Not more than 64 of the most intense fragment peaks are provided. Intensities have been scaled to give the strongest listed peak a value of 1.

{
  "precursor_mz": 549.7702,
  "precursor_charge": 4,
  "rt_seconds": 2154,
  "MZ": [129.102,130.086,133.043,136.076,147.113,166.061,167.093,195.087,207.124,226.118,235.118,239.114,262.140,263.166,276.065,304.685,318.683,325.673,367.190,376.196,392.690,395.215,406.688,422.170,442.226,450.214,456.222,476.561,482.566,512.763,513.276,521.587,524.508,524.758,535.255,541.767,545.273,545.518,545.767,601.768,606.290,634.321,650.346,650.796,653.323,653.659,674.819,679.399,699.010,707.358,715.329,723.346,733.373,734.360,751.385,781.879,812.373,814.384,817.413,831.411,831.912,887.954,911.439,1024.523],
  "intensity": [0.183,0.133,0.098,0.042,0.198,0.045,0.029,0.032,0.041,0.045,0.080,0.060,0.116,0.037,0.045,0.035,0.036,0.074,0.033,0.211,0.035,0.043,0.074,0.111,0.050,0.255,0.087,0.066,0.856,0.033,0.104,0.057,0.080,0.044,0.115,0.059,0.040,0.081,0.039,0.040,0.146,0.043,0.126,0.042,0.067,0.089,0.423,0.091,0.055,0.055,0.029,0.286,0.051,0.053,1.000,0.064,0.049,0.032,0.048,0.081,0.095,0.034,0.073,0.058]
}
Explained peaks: {"147.113": "y1", "262.140": "y2", "422.170": "y3", "535.255": "y4", "634.321": "y5", "541.767": "y8^2", "606.290": "y9^2", "674.819": "y10^2", "450.214": "y10^3", "723.346": "y11^2", "482.566": "y11^3", "653.323": "y15^3", "699.010": "y16^3", "524.508": "y16^4", "239.114": "b2", "395.215": "b3", "318.683": "b5^2", "751.385": "b6", "376.196": "b6^2", "781.879": "b12^2", "521.587": "b12^3", "831.411": "b13^2", "887.954": "b14^2", "129.102": "y1-H2O", "130.086": "y1-NH3", "733.373": "b6-H2O", "734.360": "b6-NH3", "367.190": "b6-H2O^2", "545.273": "p-H2O^4", "545.518": "p-NH3^4", "207.124": "internal-PH-CO", "235.118": "internal-PH", "276.065": "internal-C[Carbamidomethyl]D", "513.276": "internal-RLQD", "812.373": "internal-PHEREY", "133.043": "Imm-C(cam)", "136.076": "Imm-Y", "524.758": "y16^4+i", "545.767": "p-NH3^4+i", "653.659": "y15^3+i", "831.912": "b13^2+i"}
Proposed peptides:
1) THRLQDPHEREYVLC[Carbamidomethyl]DK (confidence 0.99)
PTMs: carbamidomethylation on C15
Precursor mass error: -1.1 ppm
Intensity explained: 82%
Backbone bonds with an ion: 13 of 16
Protein's organism: Trichoplusia ni
Observed mass: 2195.052 Da

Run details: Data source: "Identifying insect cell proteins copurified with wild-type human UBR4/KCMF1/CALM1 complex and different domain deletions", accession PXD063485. The sample was obtained from Trichoplusia ni. Sample details: strain: High Five cells; material: purified recombinant human UBR4/KCMF1/CALM1 complex with copurified insect proteins; extract: HisTrap affinity and size-exclusion purification. The proteins were cleaved with trypsin. Acquired on Orbitrap Exploris 480 with HCD.